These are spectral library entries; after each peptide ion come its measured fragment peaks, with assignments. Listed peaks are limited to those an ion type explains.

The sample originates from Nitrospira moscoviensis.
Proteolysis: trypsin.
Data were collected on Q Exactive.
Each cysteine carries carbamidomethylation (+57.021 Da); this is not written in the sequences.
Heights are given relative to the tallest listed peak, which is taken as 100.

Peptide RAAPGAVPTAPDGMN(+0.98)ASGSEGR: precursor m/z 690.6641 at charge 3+
[
175.119:7.9 y1
181.097:45.4 y3++
226.121:9.6 internal-APG
232.141:19.7 y2
252.136:24.9 internal-PTA-H2O
270.109:16.3 internal-PDG
270.144:4.7 internal-PTA
325.188:4.6 internal-PGAV
453.253:6.8 b5
496.301:13.4 a6
505.239:14.5 y5
524.295:45.0 b6
589.746:12.3 y12++
592.271:22.9 y6
595.368:74.5 a7
623.364:100.0 b7
625.272:4.7 y13++
663.305:38.6 y7
778.336:22.1 y8
803.457:10.6 b9-H2O
821.469:13.5 b9
864.504:33.1 a10
892.503:33.3 b10
966.403:27.9 y10
1081.432:16.8 y11
1178.488:37.5 y12
1447.602:7.0 y15
]
Confidence in the match: confident, 99%

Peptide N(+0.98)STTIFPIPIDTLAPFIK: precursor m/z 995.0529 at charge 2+
[
147.113:16.7 y1
175.071:9.4 a2
203.067:10.4 b2
260.198:23.5 y2
282.181:6.8 internal-LAP
286.105:20.9 b3-H2O
304.115:7.3 b3
326.172:45.8 internal-PID
358.215:22.4 internal-IFP
387.151:82.4 b4-H2O
405.164:8.5 b4
407.267:6.9 y3
421.280:7.3 internal-PIPI
427.222:18.8 internal-PIDT
500.237:44.0 b5-H2O
504.320:100.0 y4
536.311:7.9 internal-PIPID
540.304:16.5 internal-PIDTL
575.360:21.5 y5
611.344:34.6 internal-PIDTLA
647.313:9.2 b6-H2O
789.490:19.3 y7
904.512:15.2 y8
1114.650:53.8 y10
1324.791:57.0 y12
1471.864:26.3 y13
]
Confidence in the match: confident, 99%